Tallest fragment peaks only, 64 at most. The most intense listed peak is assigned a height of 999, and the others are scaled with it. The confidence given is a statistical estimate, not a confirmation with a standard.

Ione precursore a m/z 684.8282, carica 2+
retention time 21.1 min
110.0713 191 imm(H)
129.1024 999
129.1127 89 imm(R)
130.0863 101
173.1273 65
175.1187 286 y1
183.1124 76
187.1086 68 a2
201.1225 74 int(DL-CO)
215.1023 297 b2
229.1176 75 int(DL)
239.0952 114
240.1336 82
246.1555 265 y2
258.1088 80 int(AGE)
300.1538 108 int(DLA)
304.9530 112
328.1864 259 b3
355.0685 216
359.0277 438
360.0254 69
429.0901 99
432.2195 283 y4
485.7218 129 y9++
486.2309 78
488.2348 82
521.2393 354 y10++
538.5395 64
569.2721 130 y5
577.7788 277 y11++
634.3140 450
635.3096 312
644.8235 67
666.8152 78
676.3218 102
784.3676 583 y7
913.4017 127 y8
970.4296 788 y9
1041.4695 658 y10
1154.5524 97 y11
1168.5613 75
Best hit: VDLAGESQHGEAR - secure
Modified residues: none
Elemental formula: C55H89N19O22
Calculated mass: 1367.6430 Da
Share of listed intensity explained: 59%
Bond coverage: 9 of 12
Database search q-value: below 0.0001
Organism: Dreissena polymorpha
Neutral mass: 1367.642 Da
Order not shown by the fragments: V1-D2, S7-Q8, G10-E11

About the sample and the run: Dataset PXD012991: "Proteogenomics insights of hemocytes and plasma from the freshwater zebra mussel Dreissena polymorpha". Biological source: Dreissena polymorpha. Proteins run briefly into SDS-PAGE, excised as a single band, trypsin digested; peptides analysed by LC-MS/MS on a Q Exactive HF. Cleaved with trypsin.